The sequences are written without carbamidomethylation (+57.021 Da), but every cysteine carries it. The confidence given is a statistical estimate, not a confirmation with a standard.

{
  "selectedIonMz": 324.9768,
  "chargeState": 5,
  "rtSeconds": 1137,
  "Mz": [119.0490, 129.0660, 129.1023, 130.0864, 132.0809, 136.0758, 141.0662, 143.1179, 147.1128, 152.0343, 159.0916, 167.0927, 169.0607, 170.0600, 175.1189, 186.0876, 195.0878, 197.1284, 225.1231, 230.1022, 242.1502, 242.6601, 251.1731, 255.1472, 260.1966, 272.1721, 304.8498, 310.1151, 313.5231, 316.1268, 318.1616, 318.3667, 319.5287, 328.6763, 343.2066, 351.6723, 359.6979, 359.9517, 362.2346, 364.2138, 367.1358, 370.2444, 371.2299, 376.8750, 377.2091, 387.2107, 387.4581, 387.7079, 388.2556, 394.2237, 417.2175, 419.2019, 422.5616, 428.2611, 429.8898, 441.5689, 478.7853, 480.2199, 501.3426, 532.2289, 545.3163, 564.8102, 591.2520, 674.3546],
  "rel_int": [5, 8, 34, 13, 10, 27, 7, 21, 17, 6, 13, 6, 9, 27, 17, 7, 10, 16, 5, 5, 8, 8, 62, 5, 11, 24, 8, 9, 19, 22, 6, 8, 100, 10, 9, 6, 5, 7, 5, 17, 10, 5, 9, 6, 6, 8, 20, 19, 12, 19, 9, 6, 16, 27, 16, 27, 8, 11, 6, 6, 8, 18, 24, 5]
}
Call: GQLGHGDTKRVEAPR
Probability correct: 0.99
Mods: none; Molecular formula: C67H113N25O22; Theoretical neutral mass: 1619.8492 Da; Share of listed intensity explained: 35%; Backbone bonds with an ion: 10 of 14; Source protein: Protein RCC2 (RCC2, Q9P258); Residues: 180-194; Organism: Homo sapiens; Observed mass: 1619.848 Da; Order taken from the database: G1-Q2, G6-D7, R10-E12
Fragment annotation: y1 (175.1189) | y2 (272.1721) | y3 (343.2066) | y6++ (364.2138) | y7++ (428.2611) | y8++ (478.7853) | y8+++ (319.5287) | y10++ (564.8102) | y10+++ (376.8750) | y11+++ (422.5616) | y12+++ (441.5689) | b2 (186.0876) | y2-NH3 (255.1472) | b2-NH3 (169.0607) | HGD internal (310.1151) | GHGD internal (367.1358) | y10+++ 13C (377.2091)

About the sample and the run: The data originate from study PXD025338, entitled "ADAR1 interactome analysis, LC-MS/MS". Material from Homo sapiens was analysed. The protein sample was treated with trypsin for digestion. For these measurements the instrument was Q Exactive and fragmentation was done by HCD.